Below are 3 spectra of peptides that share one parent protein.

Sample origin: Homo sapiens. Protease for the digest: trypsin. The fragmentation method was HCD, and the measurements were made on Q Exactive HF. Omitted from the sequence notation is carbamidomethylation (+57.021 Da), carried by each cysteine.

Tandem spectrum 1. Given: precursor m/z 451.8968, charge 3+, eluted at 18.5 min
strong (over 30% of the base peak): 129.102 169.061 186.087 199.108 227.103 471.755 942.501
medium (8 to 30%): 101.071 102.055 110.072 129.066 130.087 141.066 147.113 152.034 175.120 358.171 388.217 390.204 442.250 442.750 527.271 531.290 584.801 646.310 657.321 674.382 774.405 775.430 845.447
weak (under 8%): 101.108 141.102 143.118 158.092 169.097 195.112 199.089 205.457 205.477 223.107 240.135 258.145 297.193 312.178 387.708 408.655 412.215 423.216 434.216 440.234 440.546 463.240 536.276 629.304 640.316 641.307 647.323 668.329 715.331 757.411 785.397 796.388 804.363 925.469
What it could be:
* GQPEPAKDQQQK (confidence 99%)
Fragment annotation:
101.071: immonium Q
101.108: immonium K
102.055: immonium E
129.102: y1-H2O
130.087: y1-NH3
141.102: internal PA-CO
147.113: y1
158.092: a2
169.061: b2-NH3
169.097: internal PA
186.087: b2
199.108: internal PE-CO
227.103: internal PE
258.145: y2-NH3
297.193: internal PAK
387.708: y6^2
390.204: y10^3
463.240: y8-NH3^2
471.755: y8^2
527.271: y9-H2O^2
531.290: y4
536.276: y9^2
584.801: y10^2
640.316: y11-NH3^2
646.310: y5
774.405: y6
845.447: y7
925.469: y8-NH3
942.501: y8

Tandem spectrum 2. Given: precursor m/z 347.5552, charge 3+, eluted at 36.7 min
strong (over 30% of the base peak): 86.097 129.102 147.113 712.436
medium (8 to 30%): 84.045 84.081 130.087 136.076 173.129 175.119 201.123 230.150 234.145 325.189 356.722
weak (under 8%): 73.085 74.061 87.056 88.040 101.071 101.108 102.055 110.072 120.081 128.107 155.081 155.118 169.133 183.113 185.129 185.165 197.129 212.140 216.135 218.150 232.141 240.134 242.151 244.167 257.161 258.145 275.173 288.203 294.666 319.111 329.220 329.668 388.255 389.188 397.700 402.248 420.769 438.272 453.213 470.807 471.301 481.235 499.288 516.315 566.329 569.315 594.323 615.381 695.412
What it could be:
* VTKPVQIQK (confidence 99%)
Fragment annotation:
74.061: y1^2
84.045: immonium Q-NH3
84.081: immonium K-NH3
86.097: immonium L/I
101.071: immonium Q
101.108: immonium K
129.102: y1-H2O
130.087: y1-NH3
147.113: y1
173.129: a2
183.113: b2-H2O
201.123: b2
257.161: y2-H2O
258.145: y2-NH3
275.173: y2
325.189: internal PVQ
329.220: b3
356.722: y6^2
388.255: y3
420.769: y7^2
438.272: internal PVQI
499.288: y4-NH3
516.315: y4
566.329: internal PVQIQ
615.381: y5
695.412: y6-NH3
712.436: y6

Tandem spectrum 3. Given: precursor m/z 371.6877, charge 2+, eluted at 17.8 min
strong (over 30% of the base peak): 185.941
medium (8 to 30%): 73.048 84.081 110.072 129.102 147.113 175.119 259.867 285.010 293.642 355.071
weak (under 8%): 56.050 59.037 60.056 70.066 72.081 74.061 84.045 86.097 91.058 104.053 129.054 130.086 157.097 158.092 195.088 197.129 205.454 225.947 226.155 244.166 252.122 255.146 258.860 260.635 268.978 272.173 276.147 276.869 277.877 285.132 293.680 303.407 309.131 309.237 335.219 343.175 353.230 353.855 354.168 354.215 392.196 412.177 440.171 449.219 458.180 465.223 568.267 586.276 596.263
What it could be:
* GVHGNMK (confidence 99%)
Fragment annotation:
72.081: immonium V
84.081: immonium K-NH3
104.053: immonium M
110.072: immonium H
129.102: a2
130.086: y1-NH3
147.113: y1
157.097: b2
276.147: b3-H2O
285.132: y5-NH3^2
293.642: y5^2
309.131: internal HGN
343.175: y6^2
392.196: y3
440.171: internal HGNM
449.219: y4
465.223: b5
568.267: a6
586.276: y5
596.263: b6

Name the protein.
RNA-binding protein 28 (RBM28, Q9NW13).

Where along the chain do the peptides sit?
VTKPVQIQK (261-269), GVHGNMK (530-536), GQPEPAKDQQQK (611-622).

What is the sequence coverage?
The coverage comes to 28 of 759 residues, or 4%.